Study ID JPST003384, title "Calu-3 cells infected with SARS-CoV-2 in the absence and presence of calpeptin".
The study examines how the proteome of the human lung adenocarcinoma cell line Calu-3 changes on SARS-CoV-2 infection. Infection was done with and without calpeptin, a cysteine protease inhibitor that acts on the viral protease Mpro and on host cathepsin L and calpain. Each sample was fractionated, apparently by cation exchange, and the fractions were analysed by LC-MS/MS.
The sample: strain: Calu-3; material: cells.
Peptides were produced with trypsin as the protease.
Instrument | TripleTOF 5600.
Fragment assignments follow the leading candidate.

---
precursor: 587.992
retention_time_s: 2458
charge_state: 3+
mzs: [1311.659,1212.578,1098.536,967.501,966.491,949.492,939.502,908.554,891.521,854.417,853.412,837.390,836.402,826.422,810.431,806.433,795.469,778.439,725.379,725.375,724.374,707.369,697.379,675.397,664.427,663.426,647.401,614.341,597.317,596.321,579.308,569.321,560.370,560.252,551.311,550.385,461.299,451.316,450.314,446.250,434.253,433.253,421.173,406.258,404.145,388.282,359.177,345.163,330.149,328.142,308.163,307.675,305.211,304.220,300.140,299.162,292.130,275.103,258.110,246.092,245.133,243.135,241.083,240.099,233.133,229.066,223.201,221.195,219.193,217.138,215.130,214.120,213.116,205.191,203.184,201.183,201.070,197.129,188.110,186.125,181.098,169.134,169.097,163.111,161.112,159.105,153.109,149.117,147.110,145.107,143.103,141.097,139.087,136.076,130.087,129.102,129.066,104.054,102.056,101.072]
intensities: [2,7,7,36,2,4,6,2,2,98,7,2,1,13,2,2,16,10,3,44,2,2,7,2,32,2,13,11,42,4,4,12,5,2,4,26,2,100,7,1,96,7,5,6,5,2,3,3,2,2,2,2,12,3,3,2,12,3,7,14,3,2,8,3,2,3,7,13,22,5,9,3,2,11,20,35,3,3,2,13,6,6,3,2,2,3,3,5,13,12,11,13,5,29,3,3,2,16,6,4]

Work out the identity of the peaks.
451.316  y1
854.417  b4
434.253  b1
597.317  b2
967.501  b5
664.427  y3
136.076  imm. Y
550.385  y2
795.469  y4
104.054  imm. M
246.092  int. MN
186.125  int. NV-CO
826.422  a4
647.401  y3-NH3
305.211  tag ion
292.130  int. YQ
569.321  a2
778.439  y4-NH3
1212.578  b7
258.110  int. QE
1098.536  b6
697.379  a3
102.056  imm. E
406.258  a1
939.502  a5
421.173  int. YQE
217.138  int. LM-CO
579.308  b2-H2O
949.492  b5-H2O
214.120  int. NV
725.379  b3
240.099  int. QE-H2O
245.133  int. LM
837.390  b4-NH3
243.135  int. EL
908.554  y5
707.369  b3-H2O
891.521  y5-NH3
1311.659  b8
836.402  b4-H2O

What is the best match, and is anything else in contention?
(itraq8)-EYQELMNVK(itraq8) (confidence 99%)

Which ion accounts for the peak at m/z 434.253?
m/z 434.253 corresponds to b1, i.e. the first residue (E), charge 1+.